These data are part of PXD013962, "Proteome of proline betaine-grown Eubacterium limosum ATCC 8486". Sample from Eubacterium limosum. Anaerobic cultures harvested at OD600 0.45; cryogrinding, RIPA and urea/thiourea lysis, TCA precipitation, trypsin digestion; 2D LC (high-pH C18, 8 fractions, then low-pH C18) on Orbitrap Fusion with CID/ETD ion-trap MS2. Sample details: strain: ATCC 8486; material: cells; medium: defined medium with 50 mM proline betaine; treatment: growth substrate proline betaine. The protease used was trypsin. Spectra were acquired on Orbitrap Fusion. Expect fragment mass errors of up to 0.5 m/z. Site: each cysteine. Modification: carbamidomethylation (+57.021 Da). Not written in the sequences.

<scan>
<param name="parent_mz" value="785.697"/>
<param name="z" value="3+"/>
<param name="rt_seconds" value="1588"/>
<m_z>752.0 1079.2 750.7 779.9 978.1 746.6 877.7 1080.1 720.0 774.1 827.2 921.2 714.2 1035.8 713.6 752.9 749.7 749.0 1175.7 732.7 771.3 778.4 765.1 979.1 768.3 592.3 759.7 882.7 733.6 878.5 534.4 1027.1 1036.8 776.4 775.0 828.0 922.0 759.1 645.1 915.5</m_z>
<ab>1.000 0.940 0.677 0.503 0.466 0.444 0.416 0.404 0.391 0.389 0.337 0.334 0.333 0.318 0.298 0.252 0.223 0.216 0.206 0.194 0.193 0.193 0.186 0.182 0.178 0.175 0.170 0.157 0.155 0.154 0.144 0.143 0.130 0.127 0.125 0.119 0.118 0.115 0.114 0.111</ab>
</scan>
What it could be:
  TPSDNSTGVAHIMEHSVLCGSR, 99%
Modifications: only the fixed ones
Bond coverage: 14 of 21
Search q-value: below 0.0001
Measured neutral mass: 2354.069 Da
Order taken from the database: G8-V9, M13-E14, S16-V17, L18-R22
Peak assignments: 534.4 (b11²⁺), 592.3 (y5), 645.1 (y11²⁺), 713.6 (y12²⁺), 720.0 (y20³⁺), 749.0 (y13²⁺), 752.0 (y21³⁺), 778.4 (y7), 779.9 (p-H2O³⁺), 827.2 (y15²⁺), 877.7 (y16²⁺), 882.7 (b17²⁺), 915.5 (y8), 921.2 (y17²⁺), 978.1 (y18²⁺), 1035.8 (y19²⁺), 1079.2 (y20²⁺), 1175.7 (y10)